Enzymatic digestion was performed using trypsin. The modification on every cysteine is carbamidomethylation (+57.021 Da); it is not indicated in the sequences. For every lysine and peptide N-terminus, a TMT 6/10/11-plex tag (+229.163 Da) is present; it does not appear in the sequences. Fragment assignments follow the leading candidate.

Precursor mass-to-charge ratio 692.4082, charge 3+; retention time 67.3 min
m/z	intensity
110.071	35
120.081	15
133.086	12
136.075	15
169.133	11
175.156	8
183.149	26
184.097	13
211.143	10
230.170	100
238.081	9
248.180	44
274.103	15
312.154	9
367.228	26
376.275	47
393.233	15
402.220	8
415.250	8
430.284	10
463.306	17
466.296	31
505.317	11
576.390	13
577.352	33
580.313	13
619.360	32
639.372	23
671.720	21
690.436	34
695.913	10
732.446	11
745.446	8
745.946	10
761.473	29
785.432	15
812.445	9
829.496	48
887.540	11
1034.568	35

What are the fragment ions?
120.081 F immonium, 230.170 whole tag, 274.103 internal TGD, 376.275 y(1), 415.250 y(5)^2, 430.284 b(2), 505.317 y(2), 577.352 b(3), 619.360 y(3), 690.436 b(4), 732.446 y(4), 761.473 b(5), 829.496 y(5), 1034.568 b(8)

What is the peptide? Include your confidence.
SLFLATGDVLPLNEK (prob. 99%)

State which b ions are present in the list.
b2, b3, b4, b5 and b8.

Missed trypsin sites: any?
None present.

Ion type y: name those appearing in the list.
y1, y2, y3, y4 and y5.